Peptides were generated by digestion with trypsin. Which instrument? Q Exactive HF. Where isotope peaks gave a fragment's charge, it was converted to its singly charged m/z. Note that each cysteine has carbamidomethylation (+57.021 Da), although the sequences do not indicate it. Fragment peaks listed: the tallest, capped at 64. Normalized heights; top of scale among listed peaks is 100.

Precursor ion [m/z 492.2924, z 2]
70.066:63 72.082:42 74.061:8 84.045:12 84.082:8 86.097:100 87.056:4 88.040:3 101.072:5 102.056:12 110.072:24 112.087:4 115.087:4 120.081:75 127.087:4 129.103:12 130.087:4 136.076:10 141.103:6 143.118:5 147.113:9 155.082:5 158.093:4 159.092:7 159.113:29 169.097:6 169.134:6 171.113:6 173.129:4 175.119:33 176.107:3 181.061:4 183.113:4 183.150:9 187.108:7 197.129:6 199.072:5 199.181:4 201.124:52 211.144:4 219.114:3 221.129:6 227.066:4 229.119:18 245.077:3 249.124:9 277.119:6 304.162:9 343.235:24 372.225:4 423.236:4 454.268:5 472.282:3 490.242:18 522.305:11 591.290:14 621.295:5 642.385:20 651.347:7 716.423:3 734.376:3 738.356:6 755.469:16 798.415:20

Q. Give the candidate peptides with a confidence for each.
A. DLLGIEPVK 98%

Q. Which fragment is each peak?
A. 86.097: Imm-L/I | 70.066: Imm-P | 201.124: a2 | 72.082: Imm-V | 343.235: y3 | 642.385: y6 | 229.119: b2 | 755.469: y7 | 129.103: y1-18 | 102.056: Imm-E | 84.045: Imm-E-18 | 147.113: y1 | 84.082: Imm-K-17 | 197.129: int PV | 169.134: int PV-28 | 171.113: int LG | 454.268: y4-18 | 143.118: int LG-28 | 130.087: y1-17 | 472.282: y4 | 88.040: a1

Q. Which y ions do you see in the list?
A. y1, y3, y4, y6 and y7.

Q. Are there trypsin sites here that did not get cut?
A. Count: 0.

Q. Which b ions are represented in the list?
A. b2.